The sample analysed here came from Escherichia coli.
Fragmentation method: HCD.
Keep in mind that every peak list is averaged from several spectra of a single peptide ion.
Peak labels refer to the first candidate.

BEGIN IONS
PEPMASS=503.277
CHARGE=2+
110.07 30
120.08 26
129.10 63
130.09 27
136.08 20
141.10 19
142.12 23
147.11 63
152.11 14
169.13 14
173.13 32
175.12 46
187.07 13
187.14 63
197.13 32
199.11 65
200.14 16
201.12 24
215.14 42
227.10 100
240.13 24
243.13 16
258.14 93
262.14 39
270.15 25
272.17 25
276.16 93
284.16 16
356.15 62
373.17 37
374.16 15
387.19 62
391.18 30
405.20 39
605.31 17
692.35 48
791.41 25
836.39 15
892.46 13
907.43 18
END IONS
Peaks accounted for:
- a2, 187.14
- y1, 147.11
- y1-H2O, 129.10
- y6, 692.35
- b2, 215.14
- y2, 262.14
- y3-H2O, 373.17
- b2-H2O, 197.13
- y3, 391.18
- y1-NH3, 130.09
- y7, 791.41
- y5, 605.31
- y3-NH3, 374.16
- y8, 892.46
Best match: LTVSTIEDK
Estimated confidence: 99%
Chemical formula: C43H76N10O17 | Calculated monoisotopic mass: 1004.5390 Da | Matched intensity: 36% | Protein: Probable HTH-type transcriptional regulator YhaJ (yhaJ, P67660) | Position in protein: 223-231 | Organism: Escherichia coli